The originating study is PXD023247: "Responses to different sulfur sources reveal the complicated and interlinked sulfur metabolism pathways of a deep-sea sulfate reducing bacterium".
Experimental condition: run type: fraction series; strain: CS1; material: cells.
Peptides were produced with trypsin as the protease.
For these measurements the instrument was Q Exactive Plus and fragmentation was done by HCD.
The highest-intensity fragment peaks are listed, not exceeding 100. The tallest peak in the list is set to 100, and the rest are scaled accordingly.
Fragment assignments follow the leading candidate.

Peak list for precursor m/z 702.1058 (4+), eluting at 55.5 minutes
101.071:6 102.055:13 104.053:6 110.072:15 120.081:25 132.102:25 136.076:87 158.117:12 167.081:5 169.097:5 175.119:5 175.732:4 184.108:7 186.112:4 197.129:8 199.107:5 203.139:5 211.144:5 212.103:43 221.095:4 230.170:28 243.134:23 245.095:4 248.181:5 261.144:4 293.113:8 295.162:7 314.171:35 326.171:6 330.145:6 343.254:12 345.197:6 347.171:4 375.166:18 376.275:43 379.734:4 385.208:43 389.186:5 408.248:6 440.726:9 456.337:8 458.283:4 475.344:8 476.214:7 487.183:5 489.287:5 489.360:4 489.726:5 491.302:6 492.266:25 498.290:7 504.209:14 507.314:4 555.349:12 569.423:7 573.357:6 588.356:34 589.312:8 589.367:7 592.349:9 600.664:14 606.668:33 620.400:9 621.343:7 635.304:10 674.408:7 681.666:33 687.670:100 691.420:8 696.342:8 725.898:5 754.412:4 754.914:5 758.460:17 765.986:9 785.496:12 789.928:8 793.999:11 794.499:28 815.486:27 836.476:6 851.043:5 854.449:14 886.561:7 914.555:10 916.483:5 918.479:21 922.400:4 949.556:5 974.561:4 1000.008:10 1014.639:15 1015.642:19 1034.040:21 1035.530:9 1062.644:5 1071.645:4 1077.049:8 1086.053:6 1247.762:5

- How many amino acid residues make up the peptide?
  Length: 23 residues.

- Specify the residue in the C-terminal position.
  The residue is leucine or isoleucine (L/I).

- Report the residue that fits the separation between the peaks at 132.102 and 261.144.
  The gap amounts to 129.042; the matching residue is glutamate (E) at residue mass 129.043.

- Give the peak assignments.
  {"132.102": "y1 +L", "261.144": "y2 +E", "635.304": "y5 +PNY", "345.197": "b1 +[TMT6plex]-D", "492.266": "b2 +F", "815.486": "b5 +PLL", "914.555": "b6 +V", "725.898": "b11²⁺", "754.412": "b12²⁺ +G", "789.928": "b13²⁺ +A", "854.449": "b14²⁺ +E", "918.479": "b15²⁺ +Q", "1000.008": "b16²⁺ +Y", "1035.530": "b17²⁺ +A", "1086.053": "b18²⁺ +T", "243.134": "y2-H2O", "1077.049": "b18-H2O²⁺", "886.561": "a6", "375.166": "int PNY", "476.214": "int TPNY", "504.209": "int PNYE", "101.071": "Imm-Q", "102.055": "Imm-E", "110.072": "Imm-H", "120.081": "Imm-F", "136.076": "Imm-Y", "230.170": "cleaved tag", "754.914": "b12²⁺ 13C"}

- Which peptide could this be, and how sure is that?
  {"[TMT6plex]-DFPLLVVNDAHGAEQYATPNYEL": 0.99}

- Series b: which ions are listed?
  b1, b2, b5, b6, b11, b12, b13, b14, b15, b16, b17 and b18.

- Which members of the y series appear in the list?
  y1, y2 and y5.